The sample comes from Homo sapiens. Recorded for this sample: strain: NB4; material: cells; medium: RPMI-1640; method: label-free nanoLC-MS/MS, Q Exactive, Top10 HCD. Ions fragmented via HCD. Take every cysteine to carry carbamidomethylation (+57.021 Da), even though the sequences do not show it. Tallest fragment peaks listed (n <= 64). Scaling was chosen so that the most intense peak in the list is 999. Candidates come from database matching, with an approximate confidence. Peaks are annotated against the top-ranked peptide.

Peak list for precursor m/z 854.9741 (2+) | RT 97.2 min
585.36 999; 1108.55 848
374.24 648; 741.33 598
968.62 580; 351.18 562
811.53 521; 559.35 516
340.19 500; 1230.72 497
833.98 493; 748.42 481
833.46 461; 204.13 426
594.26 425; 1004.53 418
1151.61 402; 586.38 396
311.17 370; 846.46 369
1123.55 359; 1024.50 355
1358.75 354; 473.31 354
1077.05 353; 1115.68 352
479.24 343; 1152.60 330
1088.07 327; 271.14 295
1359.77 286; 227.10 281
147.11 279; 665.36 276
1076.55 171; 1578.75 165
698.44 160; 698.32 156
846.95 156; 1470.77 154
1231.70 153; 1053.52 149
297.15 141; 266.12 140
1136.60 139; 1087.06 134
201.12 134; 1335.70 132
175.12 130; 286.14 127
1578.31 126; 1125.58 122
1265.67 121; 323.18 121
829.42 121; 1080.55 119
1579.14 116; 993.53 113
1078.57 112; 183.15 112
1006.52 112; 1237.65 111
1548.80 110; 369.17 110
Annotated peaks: 147.11 y(1) | 204.13 y(2) | 374.24 y(4) | 473.31 y(5) | 968.62 y(10) | 1115.68 y(11) | 1230.72 y(12) | 748.42 y(14)++ | 351.18 b(3) | 479.24 b(4) | 594.26 b(5) | 741.33 b(6) | 1123.55 b(10) | 1335.70 b(12) | 323.18 a(3) | 846.46 p-NH3++ | 266.12 HQ internal
Leading candidate: (carb)-GLHQDFPSVVLVGLGK, 0.99
Monoisotopic mass: 1707.9308 Da
Precursor mass error: +1.7 ppm
Source protein: Cytosol aminopeptidase (LAP3, P28838)
Position in protein: 88-103
Protein's organism: Homo sapiens
Order not fixed by the main ion series: G1-L2, P7-V10, G13-L14